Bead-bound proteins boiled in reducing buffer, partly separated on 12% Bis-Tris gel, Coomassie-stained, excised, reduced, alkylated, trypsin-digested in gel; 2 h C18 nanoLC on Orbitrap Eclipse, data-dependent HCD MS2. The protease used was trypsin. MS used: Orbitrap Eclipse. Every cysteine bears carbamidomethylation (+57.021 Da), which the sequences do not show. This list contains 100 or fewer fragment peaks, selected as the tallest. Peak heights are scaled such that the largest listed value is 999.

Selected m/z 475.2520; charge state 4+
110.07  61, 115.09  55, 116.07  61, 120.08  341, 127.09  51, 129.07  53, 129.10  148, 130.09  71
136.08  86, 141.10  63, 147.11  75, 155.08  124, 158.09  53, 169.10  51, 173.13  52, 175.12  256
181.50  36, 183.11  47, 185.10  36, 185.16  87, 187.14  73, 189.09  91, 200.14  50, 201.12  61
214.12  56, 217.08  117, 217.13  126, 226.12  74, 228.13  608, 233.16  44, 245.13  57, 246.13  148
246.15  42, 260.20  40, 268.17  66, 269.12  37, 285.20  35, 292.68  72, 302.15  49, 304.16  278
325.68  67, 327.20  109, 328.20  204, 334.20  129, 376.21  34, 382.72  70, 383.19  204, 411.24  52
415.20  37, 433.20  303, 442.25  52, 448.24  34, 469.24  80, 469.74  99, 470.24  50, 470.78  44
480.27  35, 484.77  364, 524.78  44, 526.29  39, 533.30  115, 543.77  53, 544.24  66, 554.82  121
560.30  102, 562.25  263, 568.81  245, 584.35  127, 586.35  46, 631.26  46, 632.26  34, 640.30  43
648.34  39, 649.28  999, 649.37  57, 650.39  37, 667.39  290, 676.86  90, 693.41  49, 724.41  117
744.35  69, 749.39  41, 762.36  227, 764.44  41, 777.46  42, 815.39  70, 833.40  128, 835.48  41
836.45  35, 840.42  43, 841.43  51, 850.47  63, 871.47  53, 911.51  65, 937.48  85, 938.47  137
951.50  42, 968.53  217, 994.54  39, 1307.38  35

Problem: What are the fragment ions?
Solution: 175.12 = y1 +R; 304.16 = y2 +E; 433.20 = y3 +E; 562.25 = y4 +E; 649.28 = y5 +S; 762.36 = y6 +L; 833.40 = y7 +A; 285.20 = b2 +KR; 667.39 = b6; 334.20 = b6++; 764.44 = b7 +P; 382.72 = b7++; 911.51 = b8 +F; 968.53 = b9 +G; 484.77 = b9++; 533.30 = b10++ +P; 568.81 = b11++ +A; 158.09 = y1-NH3; 415.20 = y3-H2O; 544.24 = y4-H2O; 631.26 = y5-H2O; 632.26 = y5-NH3; 744.35 = y6-H2O; 815.39 = y7-H2O; 268.17 = b2-NH3; 649.37 = b6-H2O; 325.68 = b6-NH3++; 951.50 = b9-NH3; 524.78 = b10-NH3++; 560.30 = b11-NH3++; 127.09 = int(PG-CO); 141.10 = int(PA-CO); 155.08 = int(PG); 169.10 = int(PA); 173.13 = int(LS-CO); 183.11 = int(LS-H2O); 189.09 = int(SE-CO); 201.12 = int(LS); 217.08 = int(SE); 217.13 = int(PF-CO); 226.12 = int(GPA); 245.13 = int(PF); 302.15 = int(PFG); 383.19 = int(PGLD); 120.08 = imm(F)

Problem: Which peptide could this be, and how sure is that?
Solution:
* KRPGLDPFGPALSEEER (confidence 99%)

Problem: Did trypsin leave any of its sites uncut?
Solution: Cleavage did not occur after K1; the total is 1.

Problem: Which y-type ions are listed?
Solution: y1, y2, y3, y4, y5, y6 and y7.